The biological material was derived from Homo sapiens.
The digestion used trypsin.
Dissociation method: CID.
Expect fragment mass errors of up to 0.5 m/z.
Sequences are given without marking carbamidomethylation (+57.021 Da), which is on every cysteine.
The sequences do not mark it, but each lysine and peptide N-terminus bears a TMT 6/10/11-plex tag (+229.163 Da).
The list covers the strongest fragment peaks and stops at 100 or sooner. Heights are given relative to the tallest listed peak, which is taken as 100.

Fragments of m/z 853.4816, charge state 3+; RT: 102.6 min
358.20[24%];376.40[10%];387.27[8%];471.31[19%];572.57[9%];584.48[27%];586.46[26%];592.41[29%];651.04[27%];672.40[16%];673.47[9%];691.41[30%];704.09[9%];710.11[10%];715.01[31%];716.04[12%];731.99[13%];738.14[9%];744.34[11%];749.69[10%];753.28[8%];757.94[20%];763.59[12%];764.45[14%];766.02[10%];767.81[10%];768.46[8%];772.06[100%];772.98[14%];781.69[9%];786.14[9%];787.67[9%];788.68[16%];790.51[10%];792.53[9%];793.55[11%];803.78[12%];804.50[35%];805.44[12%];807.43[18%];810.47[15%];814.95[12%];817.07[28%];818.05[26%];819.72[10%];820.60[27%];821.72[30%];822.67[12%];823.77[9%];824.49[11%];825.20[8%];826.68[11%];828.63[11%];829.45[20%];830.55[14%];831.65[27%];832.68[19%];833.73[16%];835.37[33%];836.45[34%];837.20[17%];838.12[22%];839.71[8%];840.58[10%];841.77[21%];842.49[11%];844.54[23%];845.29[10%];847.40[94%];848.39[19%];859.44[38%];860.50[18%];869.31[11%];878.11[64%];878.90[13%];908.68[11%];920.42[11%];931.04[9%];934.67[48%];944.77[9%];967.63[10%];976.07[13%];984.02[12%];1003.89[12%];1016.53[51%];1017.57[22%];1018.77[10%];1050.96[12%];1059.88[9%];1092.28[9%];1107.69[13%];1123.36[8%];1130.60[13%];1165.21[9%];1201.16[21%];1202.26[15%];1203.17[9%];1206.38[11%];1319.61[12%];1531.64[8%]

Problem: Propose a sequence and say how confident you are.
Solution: DINKLEEQNPDIVSEK (0.99)

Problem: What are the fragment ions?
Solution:
772.06: b9++
847.40: prec-H2O+++
878.11: b11++
1016.53: y7
934.67: b12++
804.50: y5
715.01: b8++
691.41: y4
592.41: y3
651.04: b7++
820.60: b10++
586.46: b6++
1017.57: y7 13C
1130.60: y8
1107.69: y15++
984.02: b13++
805.44: y5 13C
376.40: y1
1092.28: b15++

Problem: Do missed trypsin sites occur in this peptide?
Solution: The count is 1, after K4.

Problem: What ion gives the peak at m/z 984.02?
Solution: At m/z 984.02 the ion is b13++, which denotes the first 13 residues (DINKLEEQNPDIV), charge 2+.

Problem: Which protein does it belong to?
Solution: Tyrosine-protein kinase JAK1 (JAK1, P23458), residues 844 to 859.